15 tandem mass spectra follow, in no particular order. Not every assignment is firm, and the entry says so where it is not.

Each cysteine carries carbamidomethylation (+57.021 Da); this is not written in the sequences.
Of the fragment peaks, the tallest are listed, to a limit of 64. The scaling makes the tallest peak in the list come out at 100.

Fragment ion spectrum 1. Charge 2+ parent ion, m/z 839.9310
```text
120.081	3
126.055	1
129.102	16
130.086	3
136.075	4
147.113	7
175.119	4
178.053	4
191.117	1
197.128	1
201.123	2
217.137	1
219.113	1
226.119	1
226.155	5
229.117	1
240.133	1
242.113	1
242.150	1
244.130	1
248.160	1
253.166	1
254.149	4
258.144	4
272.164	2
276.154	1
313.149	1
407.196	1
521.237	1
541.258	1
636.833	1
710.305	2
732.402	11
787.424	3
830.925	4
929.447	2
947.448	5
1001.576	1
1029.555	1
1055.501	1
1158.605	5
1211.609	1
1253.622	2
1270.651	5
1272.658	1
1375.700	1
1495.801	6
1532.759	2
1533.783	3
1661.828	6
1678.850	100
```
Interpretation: IREGYLPSLENMEK (very likely)
Elemental formula: C73H119N19O24S
Protein: Vitellogenin domain-containing protein (NEMVEDRAFT_v1g221451, A7T2L9)
Species: Nematostella vectensis
Peaks accounted for:
```text
120.081	3 [?]
126.055	1 [?]
129.102	16 [y1-H2O]
130.086	3 [y1-NH3]
136.075	4 [imm(Y)]
147.113	7 [y1]
175.119	4 [?]
178.053	4 [?]
191.117	1 [?]
197.128	1 [?]
201.123	2 [?]
217.137	1 [?]
219.113	1 [?]
226.119	1 [?]
226.155	5 [?]
229.117	1 [?]
240.133	1 [?]
242.113	1 [?]
242.150	1 [?]
244.130	1 [?]
248.160	1 [?]
253.166	1 [b2-NH3]
254.149	4 [?]
258.144	4 [y2-H2O]
272.164	2 [?]
276.154	1 [y2]
313.149	1 [?]
407.196	1 [y3]
521.237	1 [y4]
541.258	1 [internal PSLEN]
636.833	1 [b11^2]
710.305	2 [?]
732.402	11 [b6]
787.424	3 [?]
830.925	4 [precursor-H2O^2]
929.447	2 [y8-H2O]
947.448	5 [y8]
1001.576	1 [?]
1029.555	1 [?]
1055.501	1 [?]
1158.605	5 [b10]
1211.609	1 [?]
1253.622	2 [?]
1270.651	5 [?]
1272.658	1 [b11]
1375.700	1 [?]
1495.801	6 [?]
1532.759	2 [?]
1533.783	3 [?]
1661.828	6 [?]
1678.850	100 [precursor]
```

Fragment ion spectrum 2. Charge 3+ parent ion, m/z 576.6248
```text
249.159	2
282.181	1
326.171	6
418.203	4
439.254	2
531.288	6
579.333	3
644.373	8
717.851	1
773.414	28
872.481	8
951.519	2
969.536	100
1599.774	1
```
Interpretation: none found

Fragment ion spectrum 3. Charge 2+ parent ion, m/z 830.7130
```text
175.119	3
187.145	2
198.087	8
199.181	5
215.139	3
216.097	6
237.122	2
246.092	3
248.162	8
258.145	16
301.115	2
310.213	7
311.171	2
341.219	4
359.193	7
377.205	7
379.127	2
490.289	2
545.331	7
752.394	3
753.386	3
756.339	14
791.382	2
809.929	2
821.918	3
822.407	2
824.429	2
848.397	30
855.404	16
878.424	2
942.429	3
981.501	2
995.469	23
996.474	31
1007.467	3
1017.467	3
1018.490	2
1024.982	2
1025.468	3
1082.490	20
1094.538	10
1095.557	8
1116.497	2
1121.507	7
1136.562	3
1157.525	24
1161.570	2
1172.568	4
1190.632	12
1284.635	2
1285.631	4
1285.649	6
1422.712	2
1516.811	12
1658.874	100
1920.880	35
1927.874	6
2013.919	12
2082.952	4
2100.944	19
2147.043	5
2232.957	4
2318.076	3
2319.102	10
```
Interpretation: no peptide assigned

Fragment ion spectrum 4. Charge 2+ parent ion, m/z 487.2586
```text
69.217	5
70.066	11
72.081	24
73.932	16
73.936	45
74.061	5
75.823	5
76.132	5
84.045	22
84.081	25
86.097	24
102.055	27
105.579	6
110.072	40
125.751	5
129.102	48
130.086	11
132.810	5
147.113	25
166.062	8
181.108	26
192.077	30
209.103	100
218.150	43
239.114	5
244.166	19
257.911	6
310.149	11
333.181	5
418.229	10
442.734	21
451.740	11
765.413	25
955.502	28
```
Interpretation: AHTFVAEAK (very likely)
Elemental formula: C44H68N12O13
Peaks accounted for:
```text
69.217	5 [?]
70.066	11 [?]
72.081	24 [imm(V)]
73.932	16 [?]
73.936	45 [?]
74.061	5 [imm(T)]
75.823	5 [?]
76.132	5 [?]
84.045	22 [imm(E-H2O)]
84.081	25 [imm(K-NH3)]
86.097	24 [?]
102.055	27 [imm(E)]
105.579	6 [?]
110.072	40 [imm(H)]
125.751	5 [?]
129.102	48 [y1-H2O]
130.086	11 [y1-NH3]
132.810	5 [?]
147.113	25 [y1]
166.062	8 [?]
181.108	26 [a2]
192.077	30 [?]
209.103	100 [b2]
218.150	43 [y2]
239.114	5 [internal HT]
244.166	19 [?]
257.911	6 [?]
310.149	11 [b3]
333.181	5 [?]
418.229	10 [y4]
442.734	21 [y8-H2O^2]
451.740	11 [y8^2]
765.413	25 [y7]
955.502	28 [?]
```

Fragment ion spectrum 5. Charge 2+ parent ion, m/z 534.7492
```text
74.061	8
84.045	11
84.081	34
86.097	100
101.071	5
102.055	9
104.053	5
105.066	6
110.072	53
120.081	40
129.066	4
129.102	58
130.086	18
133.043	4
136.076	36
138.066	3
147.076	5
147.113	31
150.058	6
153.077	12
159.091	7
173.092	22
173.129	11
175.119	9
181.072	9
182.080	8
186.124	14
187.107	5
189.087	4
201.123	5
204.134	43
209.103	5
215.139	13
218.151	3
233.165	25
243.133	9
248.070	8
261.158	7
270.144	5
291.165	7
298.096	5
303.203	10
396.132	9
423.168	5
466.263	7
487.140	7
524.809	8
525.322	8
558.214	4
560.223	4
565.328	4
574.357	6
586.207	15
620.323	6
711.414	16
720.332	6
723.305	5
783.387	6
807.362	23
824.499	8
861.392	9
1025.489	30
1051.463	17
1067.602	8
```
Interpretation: unidentified

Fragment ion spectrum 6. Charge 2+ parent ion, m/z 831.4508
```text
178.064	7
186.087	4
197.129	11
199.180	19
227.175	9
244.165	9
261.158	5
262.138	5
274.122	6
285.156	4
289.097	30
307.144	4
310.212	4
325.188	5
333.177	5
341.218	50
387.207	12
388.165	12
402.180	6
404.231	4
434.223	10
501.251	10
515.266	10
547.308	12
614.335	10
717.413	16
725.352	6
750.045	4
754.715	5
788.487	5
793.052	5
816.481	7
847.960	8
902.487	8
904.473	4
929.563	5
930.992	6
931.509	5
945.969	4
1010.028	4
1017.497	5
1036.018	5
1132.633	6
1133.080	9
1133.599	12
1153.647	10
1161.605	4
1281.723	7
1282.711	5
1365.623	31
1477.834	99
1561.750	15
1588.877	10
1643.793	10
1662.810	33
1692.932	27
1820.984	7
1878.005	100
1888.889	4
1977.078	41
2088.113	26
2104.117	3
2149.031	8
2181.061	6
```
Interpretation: unknown

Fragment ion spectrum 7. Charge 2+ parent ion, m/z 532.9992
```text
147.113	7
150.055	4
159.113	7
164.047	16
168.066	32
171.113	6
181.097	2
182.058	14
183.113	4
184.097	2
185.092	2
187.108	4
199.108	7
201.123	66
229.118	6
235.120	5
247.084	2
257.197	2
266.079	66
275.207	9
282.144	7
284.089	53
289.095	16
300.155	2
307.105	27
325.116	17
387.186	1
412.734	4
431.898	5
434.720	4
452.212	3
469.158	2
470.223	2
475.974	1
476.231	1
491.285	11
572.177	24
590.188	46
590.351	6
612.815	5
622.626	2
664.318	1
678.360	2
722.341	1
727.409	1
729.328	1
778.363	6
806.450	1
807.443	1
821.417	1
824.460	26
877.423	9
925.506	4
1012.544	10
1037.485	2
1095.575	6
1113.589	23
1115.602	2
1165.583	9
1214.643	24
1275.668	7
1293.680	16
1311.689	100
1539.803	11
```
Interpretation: no reliable match

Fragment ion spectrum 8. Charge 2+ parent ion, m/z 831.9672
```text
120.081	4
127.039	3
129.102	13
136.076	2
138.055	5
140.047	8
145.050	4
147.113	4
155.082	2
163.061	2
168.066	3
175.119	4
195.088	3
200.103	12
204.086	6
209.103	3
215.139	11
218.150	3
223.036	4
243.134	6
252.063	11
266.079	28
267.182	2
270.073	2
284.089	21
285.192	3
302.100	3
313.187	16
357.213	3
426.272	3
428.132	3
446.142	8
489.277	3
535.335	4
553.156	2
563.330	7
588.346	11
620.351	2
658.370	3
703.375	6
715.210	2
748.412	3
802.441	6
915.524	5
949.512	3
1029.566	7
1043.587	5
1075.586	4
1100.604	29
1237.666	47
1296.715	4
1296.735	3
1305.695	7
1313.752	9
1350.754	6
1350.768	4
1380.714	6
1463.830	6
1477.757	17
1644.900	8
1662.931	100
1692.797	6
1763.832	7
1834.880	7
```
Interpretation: no reliable match

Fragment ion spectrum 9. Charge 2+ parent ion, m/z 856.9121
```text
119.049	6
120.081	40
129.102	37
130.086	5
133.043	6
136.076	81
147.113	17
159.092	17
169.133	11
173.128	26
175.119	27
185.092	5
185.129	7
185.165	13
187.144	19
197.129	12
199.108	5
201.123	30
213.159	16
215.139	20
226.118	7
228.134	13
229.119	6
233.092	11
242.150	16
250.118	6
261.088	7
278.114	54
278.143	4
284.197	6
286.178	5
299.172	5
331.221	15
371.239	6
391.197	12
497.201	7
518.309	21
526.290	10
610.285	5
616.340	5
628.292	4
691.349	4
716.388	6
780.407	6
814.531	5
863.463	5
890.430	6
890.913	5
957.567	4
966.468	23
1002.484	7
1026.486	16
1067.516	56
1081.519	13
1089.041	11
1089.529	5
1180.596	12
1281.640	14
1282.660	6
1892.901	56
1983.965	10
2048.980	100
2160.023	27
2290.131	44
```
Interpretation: DGTGTTITGEFDFPVR (very likely)
Elemental formula: C75H113N19O27
Protein: Transducin beta-like protein 2 (NEMVEDRAFT_v1g163150, A7RVB3)
Species: Nematostella vectensis
Peaks accounted for:
```text
119.049	6 [?]
120.081	40 [imm(F)]
129.102	37 [?]
130.086	5 [?]
133.043	6 [?]
136.076	81 [?]
147.113	17 [?]
159.092	17 [?]
169.133	11 [?]
173.128	26 [?]
175.119	27 [y1]
185.092	5 [?]
185.129	7 [?]
185.165	13 [?]
187.144	19 [?]
197.129	12 [?]
199.108	5 [?]
201.123	30 [?]
213.159	16 [?]
215.139	20 [?]
226.118	7 [?]
228.134	13 [?]
229.119	6 [?]
233.092	11 [?]
242.150	16 [?]
250.118	6 [?]
261.088	7 [?]
278.114	54 [?]
278.143	4 [?]
284.197	6 [?]
286.178	5 [?]
299.172	5 [?]
331.221	15 [?]
371.239	6 [y3]
391.197	12 [?]
497.201	7 [?]
518.309	21 [y4]
526.290	10 [?]
610.285	5 [?]
616.340	5 [?]
628.292	4 [b7-H2O]
691.349	4 [?]
716.388	6 [?]
780.407	6 [y6]
814.531	5 [?]
863.463	5 [?]
890.430	6 [?]
890.913	5 [?]
957.567	4 [?]
966.468	23 [y8]
1002.484	7 [?]
1026.486	16 [?]
1067.516	56 [y9]
1081.519	13 [?]
1089.041	11 [?]
1089.529	5 [?]
1180.596	12 [y10]
1281.640	14 [y11]
1282.660	6 [?]
1892.901	56 [?]
1983.965	10 [?]
2048.980	100 [?]
2160.023	27 [?]
2290.131	44 [?]
```

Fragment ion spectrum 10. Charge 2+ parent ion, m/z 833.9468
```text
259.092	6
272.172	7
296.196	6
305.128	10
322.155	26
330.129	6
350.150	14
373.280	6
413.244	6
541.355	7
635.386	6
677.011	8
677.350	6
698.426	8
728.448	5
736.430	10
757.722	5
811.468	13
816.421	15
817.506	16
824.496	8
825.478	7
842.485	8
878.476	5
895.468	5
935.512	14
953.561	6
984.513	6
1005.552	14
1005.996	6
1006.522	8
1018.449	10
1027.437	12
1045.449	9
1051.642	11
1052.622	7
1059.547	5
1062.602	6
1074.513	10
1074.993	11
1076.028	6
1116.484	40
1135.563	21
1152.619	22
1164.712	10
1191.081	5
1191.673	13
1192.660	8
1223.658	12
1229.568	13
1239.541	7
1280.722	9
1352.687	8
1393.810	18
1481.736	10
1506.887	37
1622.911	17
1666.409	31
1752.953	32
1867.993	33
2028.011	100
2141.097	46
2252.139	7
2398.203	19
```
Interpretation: CTRVPEISDVLHIK (long shot); or EAQAIAVQMKERHR (long shot)
The fragments do not clearly separate these candidates.
Peaks accounted for (best match):
```text
259.092	6 [?]
272.172	7 [?]
296.196	6 [?]
305.128	10 [?]
322.155	26 [?]
330.129	6 [?]
350.150	14 [?]
373.280	6 [?]
413.244	6 [?]
541.355	7 [?]
635.386	6 [?]
677.011	8 [?]
677.350	6 [?]
698.426	8 [?]
728.448	5 [?]
736.430	10 [?]
757.722	5 [?]
811.468	13 [y7]
816.421	15 [?]
817.506	16 [?]
824.496	8 [?]
825.478	7 [?]
842.485	8 [?]
878.476	5 [?]
895.468	5 [?]
935.512	14 [?]
953.561	6 [?]
984.513	6 [?]
1005.552	14 [?]
1005.996	6 [?]
1006.522	8 [?]
1018.449	10 [?]
1027.437	12 [?]
1045.449	9 [?]
1051.642	11 [?]
1052.622	7 [?]
1059.547	5 [?]
1062.602	6 [?]
1074.513	10 [?]
1074.993	11 [?]
1076.028	6 [?]
1116.484	40 [?]
1135.563	21 [?]
1152.619	22 [?]
1164.712	10 [?]
1191.081	5 [?]
1191.673	13 [?]
1192.660	8 [?]
1223.658	12 [?]
1229.568	13 [?]
1239.541	7 [?]
1280.722	9 [?]
1352.687	8 [?]
1393.810	18 [?]
1481.736	10 [?]
1506.887	37 [y13]
1622.911	17 [?]
1666.409	31 [?]
1752.953	32 [?]
1867.993	33 [?]
2028.011	100 [?]
2141.097	46 [?]
2252.139	7 [?]
2398.203	19 [?]
```

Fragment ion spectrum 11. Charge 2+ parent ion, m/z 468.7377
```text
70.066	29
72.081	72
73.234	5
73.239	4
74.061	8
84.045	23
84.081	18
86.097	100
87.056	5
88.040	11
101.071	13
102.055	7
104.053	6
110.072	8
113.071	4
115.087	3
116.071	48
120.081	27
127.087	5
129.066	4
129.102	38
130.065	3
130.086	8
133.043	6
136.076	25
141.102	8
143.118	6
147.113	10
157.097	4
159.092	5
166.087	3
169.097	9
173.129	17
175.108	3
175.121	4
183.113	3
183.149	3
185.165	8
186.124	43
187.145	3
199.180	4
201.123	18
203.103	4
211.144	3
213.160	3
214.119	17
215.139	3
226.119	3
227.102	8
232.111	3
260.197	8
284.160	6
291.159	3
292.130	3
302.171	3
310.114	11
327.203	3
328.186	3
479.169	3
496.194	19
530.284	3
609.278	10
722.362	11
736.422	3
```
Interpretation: TTVLDYQP (toss-up)
Peaks accounted for:
```text
70.066	29 [imm(P)]
72.081	72 [imm(V)]
73.234	5 [?]
73.239	4 [?]
74.061	8 [a1]
84.045	23 [imm(Q-NH3)]
84.081	18 [?]
86.097	100 [imm(L/I)]
87.056	5 [?]
88.040	11 [imm(D)]
101.071	13 [imm(Q)]
102.055	7 [?]
104.053	6 [?]
110.072	8 [?]
113.071	4 [?]
115.087	3 [?]
116.071	48 [y1]
120.081	27 [?]
127.087	5 [?]
129.066	4 [?]
129.102	38 [?]
130.065	3 [?]
130.086	8 [?]
133.043	6 [?]
136.076	25 [imm(Y)]
141.102	8 [?]
143.118	6 [?]
147.113	10 [?]
157.097	4 [?]
159.092	5 [?]
166.087	3 [?]
169.097	9 [?]
173.129	17 [internal TV-CO]
175.108	3 [a2]
175.121	4 [?]
183.113	3 [internal TV-H2O]
183.149	3 [?]
185.165	8 [internal VL-CO]
186.124	43 [?]
187.145	3 [?]
199.180	4 [?]
201.123	18 [internal TV]
203.103	4 [b2]
211.144	3 [?]
213.160	3 [internal VL]
214.119	17 [?]
215.139	3 [?]
226.119	3 [y2-H2O]
227.102	8 [y2-NH3]
232.111	3 [?]
260.197	8 [?]
284.160	6 [b3-H2O]
291.159	3 [?]
292.130	3 [internal YQ]
302.171	3 [b3]
310.114	11 [?]
327.203	3 [?]
328.186	3 [internal VLD]
479.169	3 [?]
496.194	19 [?]
530.284	3 [b5]
609.278	10 [?]
722.362	11 [?]
736.422	3 [?]
```

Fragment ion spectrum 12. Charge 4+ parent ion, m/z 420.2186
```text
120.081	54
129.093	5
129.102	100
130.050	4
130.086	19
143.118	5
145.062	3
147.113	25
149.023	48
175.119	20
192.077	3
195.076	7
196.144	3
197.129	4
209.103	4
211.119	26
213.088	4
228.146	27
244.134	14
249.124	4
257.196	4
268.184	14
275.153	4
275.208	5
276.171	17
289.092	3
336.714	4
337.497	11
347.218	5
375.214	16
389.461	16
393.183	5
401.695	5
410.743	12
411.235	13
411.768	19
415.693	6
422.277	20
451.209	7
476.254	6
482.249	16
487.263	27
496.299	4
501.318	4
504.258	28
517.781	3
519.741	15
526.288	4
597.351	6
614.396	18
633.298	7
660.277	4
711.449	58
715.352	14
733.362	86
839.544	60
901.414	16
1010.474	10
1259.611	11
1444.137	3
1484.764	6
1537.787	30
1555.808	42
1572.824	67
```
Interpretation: no confident match

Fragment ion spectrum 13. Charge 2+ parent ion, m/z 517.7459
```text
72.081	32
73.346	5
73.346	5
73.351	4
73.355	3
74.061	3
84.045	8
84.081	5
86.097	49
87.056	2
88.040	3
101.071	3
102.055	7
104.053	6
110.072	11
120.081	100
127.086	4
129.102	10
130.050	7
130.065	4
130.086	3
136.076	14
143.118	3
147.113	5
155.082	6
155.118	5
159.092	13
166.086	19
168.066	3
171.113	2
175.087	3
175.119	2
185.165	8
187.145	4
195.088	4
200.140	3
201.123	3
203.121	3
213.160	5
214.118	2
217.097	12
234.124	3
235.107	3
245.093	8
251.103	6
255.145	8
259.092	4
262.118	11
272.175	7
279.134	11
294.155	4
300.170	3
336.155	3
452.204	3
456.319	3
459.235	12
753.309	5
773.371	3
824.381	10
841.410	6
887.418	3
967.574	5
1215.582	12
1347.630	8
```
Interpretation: no peptide assigned

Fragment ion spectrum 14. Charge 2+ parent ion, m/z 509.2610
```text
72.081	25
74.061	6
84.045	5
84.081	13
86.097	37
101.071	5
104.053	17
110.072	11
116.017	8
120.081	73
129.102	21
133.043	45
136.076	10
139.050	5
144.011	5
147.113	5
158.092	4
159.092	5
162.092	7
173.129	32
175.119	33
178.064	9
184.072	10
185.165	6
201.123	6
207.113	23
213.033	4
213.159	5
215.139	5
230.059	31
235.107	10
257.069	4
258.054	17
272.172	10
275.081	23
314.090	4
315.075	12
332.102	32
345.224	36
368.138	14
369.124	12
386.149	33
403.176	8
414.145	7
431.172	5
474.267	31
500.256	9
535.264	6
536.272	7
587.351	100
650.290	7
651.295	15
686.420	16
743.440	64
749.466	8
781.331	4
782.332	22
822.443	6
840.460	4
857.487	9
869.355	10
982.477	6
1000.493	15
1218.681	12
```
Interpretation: unassigned

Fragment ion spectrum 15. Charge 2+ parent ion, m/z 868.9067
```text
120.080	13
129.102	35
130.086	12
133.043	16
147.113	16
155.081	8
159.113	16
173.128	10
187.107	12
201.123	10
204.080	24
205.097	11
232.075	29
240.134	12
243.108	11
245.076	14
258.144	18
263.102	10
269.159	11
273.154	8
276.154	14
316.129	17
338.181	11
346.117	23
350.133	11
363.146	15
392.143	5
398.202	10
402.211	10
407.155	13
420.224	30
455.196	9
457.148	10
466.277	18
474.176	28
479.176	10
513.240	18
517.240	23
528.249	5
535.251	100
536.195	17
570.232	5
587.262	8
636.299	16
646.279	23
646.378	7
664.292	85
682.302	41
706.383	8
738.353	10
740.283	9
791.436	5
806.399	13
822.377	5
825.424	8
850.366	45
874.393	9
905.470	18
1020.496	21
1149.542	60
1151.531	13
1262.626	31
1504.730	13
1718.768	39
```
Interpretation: no confident match

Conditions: The material is from Nematostella vectensis. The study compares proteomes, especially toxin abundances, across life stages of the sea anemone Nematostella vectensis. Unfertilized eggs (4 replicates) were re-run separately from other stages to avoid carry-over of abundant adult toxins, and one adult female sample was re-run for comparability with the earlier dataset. Proteolytic enzyme: trypsin. Acquisition instrument: Q Exactive. These are deconvoluted peaks, so an ion of higher charge, the precursor included, can appear at its 1+ m/z.